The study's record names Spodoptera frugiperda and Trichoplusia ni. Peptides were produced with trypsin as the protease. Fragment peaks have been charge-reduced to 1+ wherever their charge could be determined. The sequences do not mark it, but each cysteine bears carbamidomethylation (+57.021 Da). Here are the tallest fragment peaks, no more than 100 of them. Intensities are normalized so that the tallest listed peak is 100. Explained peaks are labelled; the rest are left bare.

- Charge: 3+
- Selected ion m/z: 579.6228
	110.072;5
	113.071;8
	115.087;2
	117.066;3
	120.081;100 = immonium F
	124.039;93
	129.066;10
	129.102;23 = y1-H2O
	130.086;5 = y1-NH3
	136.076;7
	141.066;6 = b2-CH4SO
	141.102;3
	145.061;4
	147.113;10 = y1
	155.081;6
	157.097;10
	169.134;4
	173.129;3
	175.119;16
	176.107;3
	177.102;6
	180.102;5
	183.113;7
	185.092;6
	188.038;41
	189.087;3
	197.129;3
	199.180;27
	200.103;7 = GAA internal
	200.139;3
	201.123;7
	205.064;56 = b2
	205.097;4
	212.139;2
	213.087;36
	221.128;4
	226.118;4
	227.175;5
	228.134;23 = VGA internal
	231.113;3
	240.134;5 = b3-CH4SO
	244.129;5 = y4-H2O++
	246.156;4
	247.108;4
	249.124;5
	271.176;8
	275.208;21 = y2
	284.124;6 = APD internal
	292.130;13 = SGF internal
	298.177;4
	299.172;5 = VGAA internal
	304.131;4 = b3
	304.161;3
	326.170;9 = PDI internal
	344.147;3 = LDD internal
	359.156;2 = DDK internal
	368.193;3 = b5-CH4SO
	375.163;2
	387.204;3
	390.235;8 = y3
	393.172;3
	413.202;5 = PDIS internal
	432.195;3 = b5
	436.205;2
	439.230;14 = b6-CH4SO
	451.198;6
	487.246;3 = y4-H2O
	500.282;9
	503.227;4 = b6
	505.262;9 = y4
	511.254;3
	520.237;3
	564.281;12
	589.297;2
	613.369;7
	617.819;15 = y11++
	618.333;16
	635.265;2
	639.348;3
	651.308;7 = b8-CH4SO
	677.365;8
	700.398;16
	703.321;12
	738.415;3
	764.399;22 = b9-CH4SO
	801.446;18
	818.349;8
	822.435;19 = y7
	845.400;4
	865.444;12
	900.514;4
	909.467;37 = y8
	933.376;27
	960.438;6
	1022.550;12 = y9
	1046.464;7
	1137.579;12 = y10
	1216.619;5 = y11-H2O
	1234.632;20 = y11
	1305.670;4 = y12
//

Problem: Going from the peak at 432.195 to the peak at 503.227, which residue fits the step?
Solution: A residue mass of 71.037, that of alanine (A), matches the observed gap of 71.032.

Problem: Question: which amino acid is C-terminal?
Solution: Lysine (K).

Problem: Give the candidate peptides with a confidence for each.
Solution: GM[+15.9949]VGAAPDISGFLDDKK, probability 0.99